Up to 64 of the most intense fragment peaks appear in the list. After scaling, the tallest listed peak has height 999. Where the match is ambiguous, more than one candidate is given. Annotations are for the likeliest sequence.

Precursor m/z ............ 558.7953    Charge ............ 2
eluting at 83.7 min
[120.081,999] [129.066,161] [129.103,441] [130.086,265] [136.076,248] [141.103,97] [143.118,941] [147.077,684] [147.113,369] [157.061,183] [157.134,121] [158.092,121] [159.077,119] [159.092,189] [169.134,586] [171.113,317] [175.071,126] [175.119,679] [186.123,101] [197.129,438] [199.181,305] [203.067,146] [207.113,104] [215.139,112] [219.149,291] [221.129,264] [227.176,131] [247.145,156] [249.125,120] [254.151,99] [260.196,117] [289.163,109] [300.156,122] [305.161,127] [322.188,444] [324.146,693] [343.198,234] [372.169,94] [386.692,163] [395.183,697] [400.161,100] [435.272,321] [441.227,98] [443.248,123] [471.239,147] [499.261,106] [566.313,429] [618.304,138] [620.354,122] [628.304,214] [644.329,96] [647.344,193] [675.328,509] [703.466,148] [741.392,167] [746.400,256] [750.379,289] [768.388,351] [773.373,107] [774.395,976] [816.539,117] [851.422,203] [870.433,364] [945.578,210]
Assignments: y2+ 147.08 | y4+ 343.20 | b2+ 171.11 | b4+ 471.24 | b5+ 618.30 | b6+ 675.33 | b7+ 774.40 | y2-H2O+ 129.07 | a2+ 143.12 | a7+ 746.40 | internal GVP 254.15 | internal AYH 372.17 | internal HFGV 441.23 | immonium F 120.08 | immonium Y 136.08
Best match: VAYHFGVPVGA [99%]
Modifications: none | Elemental formula: C54H77N13O13 | Calculated mass: 1115.5764 Da | Error: -0.3 ppm | Matched intensity: 34% | Precursor neutral mass: 1115.576 Da | Termini: one end was not made by the enzyme | Order not fixed by the main ion series: V1-A2, Y3-H4, P8-V9, G10-A11

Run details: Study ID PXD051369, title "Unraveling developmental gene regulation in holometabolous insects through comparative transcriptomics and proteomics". Sample from Bombyx mori. Experimental condition: material: whole animal; time: egg, freshly laid (white); stage: egg. Peptides were produced with trypsin as the protease. The mass spectrometer used was Orbitrap Exploris 480, with HCD as the fragmentation method.